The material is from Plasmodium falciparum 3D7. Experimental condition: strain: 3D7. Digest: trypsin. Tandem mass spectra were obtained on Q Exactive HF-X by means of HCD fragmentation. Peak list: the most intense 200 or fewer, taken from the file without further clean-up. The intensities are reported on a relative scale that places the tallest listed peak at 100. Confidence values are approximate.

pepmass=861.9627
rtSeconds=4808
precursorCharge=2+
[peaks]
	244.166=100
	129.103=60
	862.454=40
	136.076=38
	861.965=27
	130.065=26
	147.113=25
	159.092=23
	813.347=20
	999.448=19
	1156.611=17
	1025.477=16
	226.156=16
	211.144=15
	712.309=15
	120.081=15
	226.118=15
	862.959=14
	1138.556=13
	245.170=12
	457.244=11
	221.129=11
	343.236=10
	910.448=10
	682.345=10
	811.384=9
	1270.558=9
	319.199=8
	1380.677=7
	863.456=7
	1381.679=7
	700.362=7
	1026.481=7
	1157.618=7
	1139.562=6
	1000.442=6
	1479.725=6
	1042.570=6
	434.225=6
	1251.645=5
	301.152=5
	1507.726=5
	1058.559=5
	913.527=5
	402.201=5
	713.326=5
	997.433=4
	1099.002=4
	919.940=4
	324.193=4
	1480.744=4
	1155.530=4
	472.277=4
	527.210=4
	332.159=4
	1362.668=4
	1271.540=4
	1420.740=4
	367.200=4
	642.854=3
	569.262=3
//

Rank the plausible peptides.
[-17.0265]-QVLDKDEVDILEVPK
Certainty: 0.99

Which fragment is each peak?
244.166: y2
129.103: y1-H2O
861.965: precursor²⁺
147.113: y1
1156.611: y10
1025.477: b9
226.156: y2-H2O
1138.556: b10
245.170: y2 13C
343.236: y3
910.448: b8
682.345: b6
811.384: b7
1380.677: b12
1381.679: b12 13C
700.362: y12²⁺
1026.481: b9 13C
1157.618: y10 13C
1139.562: b10 13C
1251.645: b11
324.193: b3
472.277: y4
1362.668: b12-H2O
642.854: y11²⁺

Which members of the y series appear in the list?
y1, y2, y3, y4, y10, y11 and y12.

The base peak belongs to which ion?
The peak at m/z 244.166 comes from y2, that is, the last 2 residues (PK), charge 1+.

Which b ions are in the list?
b3, b6, b7, b8, b9, b10, b11 and b12.